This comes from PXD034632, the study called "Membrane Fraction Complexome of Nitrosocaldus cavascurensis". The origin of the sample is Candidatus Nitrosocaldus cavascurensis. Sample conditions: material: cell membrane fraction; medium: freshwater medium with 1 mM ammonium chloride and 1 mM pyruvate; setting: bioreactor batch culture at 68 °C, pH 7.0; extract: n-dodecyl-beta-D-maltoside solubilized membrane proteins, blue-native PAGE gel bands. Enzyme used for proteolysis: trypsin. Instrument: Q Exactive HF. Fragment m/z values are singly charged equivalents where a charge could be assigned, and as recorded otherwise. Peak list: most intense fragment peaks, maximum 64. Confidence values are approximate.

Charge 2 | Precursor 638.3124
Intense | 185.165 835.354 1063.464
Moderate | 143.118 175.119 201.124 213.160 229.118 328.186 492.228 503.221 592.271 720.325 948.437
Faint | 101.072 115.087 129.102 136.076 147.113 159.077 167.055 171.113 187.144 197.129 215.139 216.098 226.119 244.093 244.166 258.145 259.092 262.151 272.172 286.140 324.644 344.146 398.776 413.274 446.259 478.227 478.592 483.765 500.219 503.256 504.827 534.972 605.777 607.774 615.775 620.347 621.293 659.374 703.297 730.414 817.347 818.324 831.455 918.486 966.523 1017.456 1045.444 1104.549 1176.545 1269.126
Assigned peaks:
  175.12 y1 +R
  262.15 y2 +S
  478.23 y4 +TS[+27.9949]
  592.27 y5 +N
  720.33 y6 +Q
  835.35 y7 +D
  948.44 y8 +L
  1063.46 y9 +D
  1176.55 y10 +I
  213.16 b2 +VI
  328.19 b3 +D
  703.30 y6-NH3
  817.35 y7-H2O
  818.32 y7-NH3
  185.17 a2
  201.12 ID-CO internal
  216.10 NT internal
  229.12 ID internal
  244.09 DQ internal
  344.15 DLD internal
  101.07 imm(Q)
Matches:
  VIDLDQNTS[+27.9949]SR	0.45
  VIDLDQNT[+27.9949]SSR	0.40
The peaks do not settle the modification site.
Species: Candidatus Nitrosocaldus
Observed mass: 1274.610 Da